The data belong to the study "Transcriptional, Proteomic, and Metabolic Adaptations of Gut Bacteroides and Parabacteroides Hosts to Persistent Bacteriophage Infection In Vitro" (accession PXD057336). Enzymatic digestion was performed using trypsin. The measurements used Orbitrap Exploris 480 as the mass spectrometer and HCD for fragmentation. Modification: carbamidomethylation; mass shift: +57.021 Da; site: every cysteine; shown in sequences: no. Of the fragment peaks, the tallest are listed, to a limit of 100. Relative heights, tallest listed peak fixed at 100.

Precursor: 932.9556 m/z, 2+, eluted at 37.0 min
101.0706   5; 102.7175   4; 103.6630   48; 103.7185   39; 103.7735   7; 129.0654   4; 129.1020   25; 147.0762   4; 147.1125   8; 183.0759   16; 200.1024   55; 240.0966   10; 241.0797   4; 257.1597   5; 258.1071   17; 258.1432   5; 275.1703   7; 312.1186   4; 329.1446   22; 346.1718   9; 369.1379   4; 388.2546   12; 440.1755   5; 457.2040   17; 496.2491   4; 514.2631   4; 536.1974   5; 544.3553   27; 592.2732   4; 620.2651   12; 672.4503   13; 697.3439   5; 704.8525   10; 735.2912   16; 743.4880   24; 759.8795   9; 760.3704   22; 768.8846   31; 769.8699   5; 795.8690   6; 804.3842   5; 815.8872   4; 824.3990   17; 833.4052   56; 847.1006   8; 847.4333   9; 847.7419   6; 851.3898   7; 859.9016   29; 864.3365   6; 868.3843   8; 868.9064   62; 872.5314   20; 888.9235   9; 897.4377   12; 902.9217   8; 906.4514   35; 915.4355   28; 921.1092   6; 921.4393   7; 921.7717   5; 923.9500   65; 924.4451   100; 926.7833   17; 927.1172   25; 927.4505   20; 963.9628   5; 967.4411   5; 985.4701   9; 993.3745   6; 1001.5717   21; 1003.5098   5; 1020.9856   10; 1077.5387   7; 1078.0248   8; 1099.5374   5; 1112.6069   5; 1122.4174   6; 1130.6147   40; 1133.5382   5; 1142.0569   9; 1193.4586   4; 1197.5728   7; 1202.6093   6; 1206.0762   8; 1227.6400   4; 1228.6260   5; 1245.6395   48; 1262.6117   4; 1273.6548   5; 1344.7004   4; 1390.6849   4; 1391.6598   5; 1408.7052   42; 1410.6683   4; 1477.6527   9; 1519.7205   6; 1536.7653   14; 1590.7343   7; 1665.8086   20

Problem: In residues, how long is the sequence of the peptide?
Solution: Number of residues: 15.

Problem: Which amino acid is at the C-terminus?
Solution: It is lysine (K).

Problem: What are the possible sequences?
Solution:
1) AQEQYDEEEAKRLQK (secure, 99%)

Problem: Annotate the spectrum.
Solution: y1 +K 147.1125, y2 +Q 275.1703, y3 +L 388.2546, y4 +R 544.3553, y5 +K 672.4503, y6 +A 743.4880, y7 +E 872.5314, y8 +E 1001.5717, y9 +E 1130.6147, y10 +D 1245.6395, y11 +Y 1408.7052, y11(2+) 704.8525, y12 +Q 1536.7653, y12(2+) 768.8846, y13 +E 1665.8086, y13(2+) 833.4052, y14(2+) +Q 897.4377, b2 +AQ 200.1024, b3 +E 329.1446, b4 +Q 457.2040, b5 +Y 620.2651, b6 +D 735.2912, b7 +E 864.3365, b8 +E 993.3745, b9 +E 1122.4174, b10 +A 1193.4586, b12 +KR 1477.6527, b13 +L 1590.7343, b13(2+) 795.8690, b14(2+) +Q 859.9016, y1-H2O 129.1020, y2-H2O 257.1597, y2-NH3 258.1432, y9-H2O 1112.6069, y10-H2O 1227.6400, y11-H2O 1390.6849, y12-H2O(2+) 759.8795, y12-NH3(2+) 760.3704, y13-H2O(2+) 824.3990, y14-NH3(2+) 888.9235, b2-NH3 183.0759, b3-NH3 312.1186, b4-NH3 440.1755, b14-NH3(2+) 851.3898, a5 592.2732, precursor-H2O(2+) 923.9500, precursor-NH3(2+) 924.4451, internal QE-H2O 240.0966, internal QE 258.1071, internal EQYD 536.1974, imm Q 101.0706

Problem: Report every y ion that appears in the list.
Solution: y1, y2, y3, y4, y5, y6, y7, y8, y9, y10, y11, y12, y13 and y14.

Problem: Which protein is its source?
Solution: Signal recognition particle protein (ffh, Q8A7C3, Bacteroides thetaiotaomicron), residues 306 to 320; it is shared, with other genes numbering 3.

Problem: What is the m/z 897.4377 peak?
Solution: Peak at m/z 897.4377, assigned y14(2+): the last 14 residues (QEQYDEEEAKRLQK), charge 2+.

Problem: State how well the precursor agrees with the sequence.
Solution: Expected m/z 932.9554; deviation +0.2 ppm.